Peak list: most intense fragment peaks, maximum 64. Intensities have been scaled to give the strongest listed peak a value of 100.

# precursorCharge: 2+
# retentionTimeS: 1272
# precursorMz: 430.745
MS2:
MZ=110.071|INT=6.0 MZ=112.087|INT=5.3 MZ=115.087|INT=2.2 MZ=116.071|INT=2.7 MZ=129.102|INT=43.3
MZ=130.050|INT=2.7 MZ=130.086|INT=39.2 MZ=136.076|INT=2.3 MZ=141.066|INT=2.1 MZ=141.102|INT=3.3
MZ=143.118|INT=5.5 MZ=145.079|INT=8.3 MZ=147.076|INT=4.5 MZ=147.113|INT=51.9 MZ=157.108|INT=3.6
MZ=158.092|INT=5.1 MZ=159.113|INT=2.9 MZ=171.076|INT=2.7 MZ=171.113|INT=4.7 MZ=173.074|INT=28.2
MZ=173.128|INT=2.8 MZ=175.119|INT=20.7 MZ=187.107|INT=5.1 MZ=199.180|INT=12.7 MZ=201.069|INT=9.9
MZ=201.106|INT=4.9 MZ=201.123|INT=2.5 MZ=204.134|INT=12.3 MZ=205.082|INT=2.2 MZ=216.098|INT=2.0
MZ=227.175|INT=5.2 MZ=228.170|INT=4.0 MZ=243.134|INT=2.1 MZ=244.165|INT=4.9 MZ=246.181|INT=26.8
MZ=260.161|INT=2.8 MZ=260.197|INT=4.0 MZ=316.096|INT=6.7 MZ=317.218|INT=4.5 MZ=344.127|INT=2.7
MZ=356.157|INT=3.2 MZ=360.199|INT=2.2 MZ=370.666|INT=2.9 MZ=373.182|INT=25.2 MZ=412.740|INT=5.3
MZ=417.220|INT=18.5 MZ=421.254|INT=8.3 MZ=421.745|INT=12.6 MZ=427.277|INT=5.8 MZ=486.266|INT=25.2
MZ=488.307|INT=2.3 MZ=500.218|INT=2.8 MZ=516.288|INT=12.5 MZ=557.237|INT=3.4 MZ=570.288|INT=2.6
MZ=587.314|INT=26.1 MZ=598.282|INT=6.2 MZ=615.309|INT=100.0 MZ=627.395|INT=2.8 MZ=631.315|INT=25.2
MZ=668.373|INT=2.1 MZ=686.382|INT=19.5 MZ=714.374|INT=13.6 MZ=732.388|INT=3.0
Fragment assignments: [(112.087, "imm(R-NH3)"), (129.102, "y1-H2O"), (130.086, "y1-NH3"), (147.113, "y1"), (228.170, "y2-H2O"), (243.134, "internal LE"), (246.181, "y2"), (356.157, "b3-NH3"), (373.182, "b3"), (486.266, "b4"), (488.307, "y4"), (587.314, "a5"), (598.282, "b5-NH3"), (615.309, "b5"), (686.382, "a6"), (714.374, "b6")]
Leading candidate: RTDLEVK
ID confidence: 0.90
Chemical formula: C36H65N11O13
Monoisotopic mass: 859.4763 Da
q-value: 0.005
Species: Bos taurus
Measured neutral mass: 859.475 Da
Peptide ends: one end was not made by the enzyme

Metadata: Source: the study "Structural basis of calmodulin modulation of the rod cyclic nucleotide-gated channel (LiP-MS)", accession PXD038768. Species of origin: Bos taurus. Sample conditions: material: rod outer segment membranes. The digest was prepared with trypsin. Spectra from Orbitrap Exploris 480, fragmentation method HCD.